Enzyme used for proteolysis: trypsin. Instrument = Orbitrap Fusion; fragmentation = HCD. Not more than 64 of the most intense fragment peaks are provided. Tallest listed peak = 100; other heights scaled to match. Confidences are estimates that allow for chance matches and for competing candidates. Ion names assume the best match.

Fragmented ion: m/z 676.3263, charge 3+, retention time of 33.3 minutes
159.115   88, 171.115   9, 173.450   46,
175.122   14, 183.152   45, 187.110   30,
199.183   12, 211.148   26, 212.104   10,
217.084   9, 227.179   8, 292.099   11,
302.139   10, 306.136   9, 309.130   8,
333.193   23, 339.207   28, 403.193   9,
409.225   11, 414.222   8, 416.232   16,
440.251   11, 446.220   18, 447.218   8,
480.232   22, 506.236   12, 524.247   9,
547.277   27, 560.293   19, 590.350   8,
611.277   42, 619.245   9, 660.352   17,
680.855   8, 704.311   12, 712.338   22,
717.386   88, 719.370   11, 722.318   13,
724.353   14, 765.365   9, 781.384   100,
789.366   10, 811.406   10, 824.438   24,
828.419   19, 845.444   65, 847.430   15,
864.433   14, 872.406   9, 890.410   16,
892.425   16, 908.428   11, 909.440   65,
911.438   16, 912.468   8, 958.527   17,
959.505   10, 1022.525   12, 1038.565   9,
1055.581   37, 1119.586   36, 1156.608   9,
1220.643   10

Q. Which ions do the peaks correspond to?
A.
m/z 175.122: y_1 +R
m/z 333.193: y_3 +GT
m/z 480.232: y_4 +M[Oxidation]
m/z 611.277: y_5 +M
m/z 306.136: y_5^2
m/z 724.353: y_6 +L
m/z 781.384: y_7 +G
m/z 909.440: y_8 +Q
m/z 1022.525: y_9 +L
m/z 1119.586: y_10 +P
m/z 560.293: y_10^2
m/z 1220.643: y_11 +T
m/z 187.110: b_2 +SV
m/z 302.139: b_3 +D
m/z 403.193: b_4 +T
m/z 908.428: b_9
m/z 416.232: y_4-CH4SO
m/z 547.277: y_5-CH4SO
m/z 717.386: y_7-CH4SO
m/z 845.444: y_8-CH4SO
m/z 892.425: y_8-NH3
m/z 446.220: y_8-H2O^2
m/z 958.527: y_9-CH4SO
m/z 1055.581: y_10-CH4SO
m/z 619.245: b_6-H2O
m/z 789.366: b_8-H2O
m/z 890.410: b_9-H2O
m/z 159.115: a_2
m/z 292.099: int(SM[Oxidation]G)
m/z 339.207: int(PLQ)

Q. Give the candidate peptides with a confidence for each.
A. SVDTSM[Oxidation]GLTPLQGLMM[Oxidation]GTR (0.98)

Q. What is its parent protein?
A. Acetate kinase (ackA, Q8RED7), residues 223 to 241.